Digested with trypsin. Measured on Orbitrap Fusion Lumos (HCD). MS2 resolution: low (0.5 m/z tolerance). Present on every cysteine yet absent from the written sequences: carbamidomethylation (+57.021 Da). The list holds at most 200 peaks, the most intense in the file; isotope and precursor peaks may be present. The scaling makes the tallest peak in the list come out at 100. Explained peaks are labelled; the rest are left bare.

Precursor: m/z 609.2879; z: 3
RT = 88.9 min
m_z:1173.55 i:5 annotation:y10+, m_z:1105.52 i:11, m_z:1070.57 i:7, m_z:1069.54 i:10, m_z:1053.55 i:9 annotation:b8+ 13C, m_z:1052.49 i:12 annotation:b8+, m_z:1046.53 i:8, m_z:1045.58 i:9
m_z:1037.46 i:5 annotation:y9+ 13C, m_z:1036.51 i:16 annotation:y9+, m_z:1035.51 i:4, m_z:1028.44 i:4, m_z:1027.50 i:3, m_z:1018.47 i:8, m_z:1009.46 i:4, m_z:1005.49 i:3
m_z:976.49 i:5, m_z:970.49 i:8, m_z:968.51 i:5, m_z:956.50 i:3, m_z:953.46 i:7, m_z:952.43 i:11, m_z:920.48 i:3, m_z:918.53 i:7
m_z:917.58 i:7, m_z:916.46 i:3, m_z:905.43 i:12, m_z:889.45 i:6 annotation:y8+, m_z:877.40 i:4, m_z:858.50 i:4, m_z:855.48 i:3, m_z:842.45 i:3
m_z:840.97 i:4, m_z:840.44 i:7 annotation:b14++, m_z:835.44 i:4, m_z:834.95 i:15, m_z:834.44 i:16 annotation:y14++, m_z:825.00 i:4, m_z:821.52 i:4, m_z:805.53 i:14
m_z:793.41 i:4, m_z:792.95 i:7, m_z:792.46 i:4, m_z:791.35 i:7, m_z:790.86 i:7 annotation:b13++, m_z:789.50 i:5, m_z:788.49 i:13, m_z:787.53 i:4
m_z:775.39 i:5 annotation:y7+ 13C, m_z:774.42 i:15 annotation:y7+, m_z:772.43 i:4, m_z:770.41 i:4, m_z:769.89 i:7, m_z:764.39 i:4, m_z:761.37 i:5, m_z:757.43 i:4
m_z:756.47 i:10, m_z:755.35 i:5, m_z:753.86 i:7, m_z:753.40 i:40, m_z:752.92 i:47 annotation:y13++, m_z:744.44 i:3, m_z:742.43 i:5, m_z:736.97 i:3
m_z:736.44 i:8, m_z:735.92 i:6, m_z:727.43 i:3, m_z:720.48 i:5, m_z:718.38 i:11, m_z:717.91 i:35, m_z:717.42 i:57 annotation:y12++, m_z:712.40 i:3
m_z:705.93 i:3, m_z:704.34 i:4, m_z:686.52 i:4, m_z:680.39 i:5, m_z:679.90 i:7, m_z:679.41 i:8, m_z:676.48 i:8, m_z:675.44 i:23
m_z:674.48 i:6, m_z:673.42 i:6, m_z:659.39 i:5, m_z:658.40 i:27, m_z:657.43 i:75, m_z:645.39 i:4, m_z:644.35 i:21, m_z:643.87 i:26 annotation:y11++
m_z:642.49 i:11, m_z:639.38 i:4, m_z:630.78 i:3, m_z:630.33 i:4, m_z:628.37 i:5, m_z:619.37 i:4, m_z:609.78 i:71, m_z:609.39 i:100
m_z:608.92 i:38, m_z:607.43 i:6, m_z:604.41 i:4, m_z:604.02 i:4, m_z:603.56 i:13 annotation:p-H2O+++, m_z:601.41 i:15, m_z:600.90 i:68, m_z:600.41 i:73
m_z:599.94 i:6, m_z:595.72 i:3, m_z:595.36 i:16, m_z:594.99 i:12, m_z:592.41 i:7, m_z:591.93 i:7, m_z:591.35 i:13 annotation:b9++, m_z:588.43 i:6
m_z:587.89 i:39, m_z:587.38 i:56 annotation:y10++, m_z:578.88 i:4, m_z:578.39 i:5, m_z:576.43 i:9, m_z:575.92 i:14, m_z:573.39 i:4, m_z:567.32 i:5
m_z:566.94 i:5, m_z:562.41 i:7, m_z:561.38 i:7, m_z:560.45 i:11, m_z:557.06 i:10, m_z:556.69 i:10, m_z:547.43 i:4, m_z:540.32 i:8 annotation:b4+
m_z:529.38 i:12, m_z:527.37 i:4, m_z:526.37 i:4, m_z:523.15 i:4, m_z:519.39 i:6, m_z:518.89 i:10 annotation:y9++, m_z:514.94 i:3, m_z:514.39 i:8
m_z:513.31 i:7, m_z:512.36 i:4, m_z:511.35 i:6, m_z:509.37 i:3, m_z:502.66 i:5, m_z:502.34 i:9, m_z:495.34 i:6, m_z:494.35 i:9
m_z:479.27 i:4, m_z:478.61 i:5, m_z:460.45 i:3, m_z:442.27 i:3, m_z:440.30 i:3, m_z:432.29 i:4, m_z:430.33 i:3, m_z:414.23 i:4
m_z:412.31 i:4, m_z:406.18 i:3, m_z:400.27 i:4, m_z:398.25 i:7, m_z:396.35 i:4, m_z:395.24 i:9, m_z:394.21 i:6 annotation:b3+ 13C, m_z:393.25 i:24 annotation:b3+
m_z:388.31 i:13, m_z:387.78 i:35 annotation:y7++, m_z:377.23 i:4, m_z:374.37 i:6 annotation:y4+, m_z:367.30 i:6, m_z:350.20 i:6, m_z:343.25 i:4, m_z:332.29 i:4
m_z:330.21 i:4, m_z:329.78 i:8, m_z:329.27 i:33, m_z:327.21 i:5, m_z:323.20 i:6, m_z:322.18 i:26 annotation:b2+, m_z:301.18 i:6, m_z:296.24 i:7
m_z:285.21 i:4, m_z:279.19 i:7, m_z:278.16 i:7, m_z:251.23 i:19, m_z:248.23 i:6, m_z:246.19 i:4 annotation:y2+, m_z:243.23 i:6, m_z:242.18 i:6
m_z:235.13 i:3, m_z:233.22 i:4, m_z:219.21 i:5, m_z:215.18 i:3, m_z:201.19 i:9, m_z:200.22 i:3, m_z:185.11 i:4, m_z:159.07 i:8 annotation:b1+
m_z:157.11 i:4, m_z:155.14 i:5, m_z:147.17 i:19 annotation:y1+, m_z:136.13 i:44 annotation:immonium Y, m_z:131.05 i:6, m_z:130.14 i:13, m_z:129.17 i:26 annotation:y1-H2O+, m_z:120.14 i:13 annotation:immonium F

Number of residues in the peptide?
Peptide length = 15 residues.

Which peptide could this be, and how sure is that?
(carb)-DYAFIHFDERDGAVK (85%); or another sequence or form (15%)

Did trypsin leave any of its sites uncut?
Yes, 1; the enzyme did not cut after R10.

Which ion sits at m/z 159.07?
Peak at m/z 159.07, assigned b1+: the first residue (D), charge 1+.

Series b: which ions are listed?
b1, b2, b3, b4, b8, b9, b13 and b14.

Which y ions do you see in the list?
y1, y2, y4, y7, y8, y9, y10, y11, y12, y13 and y14.